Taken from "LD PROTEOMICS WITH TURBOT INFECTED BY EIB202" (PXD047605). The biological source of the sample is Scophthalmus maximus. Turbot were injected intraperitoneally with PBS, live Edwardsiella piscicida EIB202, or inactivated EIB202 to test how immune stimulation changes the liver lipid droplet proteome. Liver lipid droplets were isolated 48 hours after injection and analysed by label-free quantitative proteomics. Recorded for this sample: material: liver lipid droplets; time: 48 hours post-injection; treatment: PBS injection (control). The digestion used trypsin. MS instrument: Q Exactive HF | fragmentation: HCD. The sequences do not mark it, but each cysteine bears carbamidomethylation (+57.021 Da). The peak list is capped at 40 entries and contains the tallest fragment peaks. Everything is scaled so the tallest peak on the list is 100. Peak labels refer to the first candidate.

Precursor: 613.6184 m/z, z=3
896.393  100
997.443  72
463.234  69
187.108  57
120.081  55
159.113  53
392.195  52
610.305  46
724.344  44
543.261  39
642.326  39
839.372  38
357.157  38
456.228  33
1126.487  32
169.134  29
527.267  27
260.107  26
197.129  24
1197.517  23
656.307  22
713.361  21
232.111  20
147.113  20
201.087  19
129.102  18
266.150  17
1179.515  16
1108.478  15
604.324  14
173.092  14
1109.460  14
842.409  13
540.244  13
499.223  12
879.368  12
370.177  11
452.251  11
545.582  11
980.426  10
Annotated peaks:
147.113,y1
392.195,y4
463.234,y5
610.305,y6
724.344,y7
839.372,y8
896.393,y9
997.443,y10
499.223,y10^2+
1126.487,y11
1197.517,y12
187.108,b2
543.261,b5
642.326,b6
713.361,b7
842.409,b8
129.102,y1-H2O
879.368,y9-NH3
980.426,y10-NH3
1108.478,y11-H2O
1109.460,y11-NH3
1179.515,y12-H2O
266.150,b3-H2O
159.113,a2
169.134,int. PV-CO
173.092,int. AE-CO
197.129,int. PV
201.087,int. AE
232.111,int. VC-CO
260.107,int. VC
357.157,int. PVC
456.228,int. PVCV
527.267,int. PVCVA
656.307,int. PVCVAE
120.081,F immonium
Candidates:
#1 VSPVCVAETGDNFAGGMK (99%)
Mods: only the fixed ones
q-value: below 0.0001
Neutral mass: 1837.833 Da
Order not fixed by the main ion series: V1-S2, P3-C5, G15-M17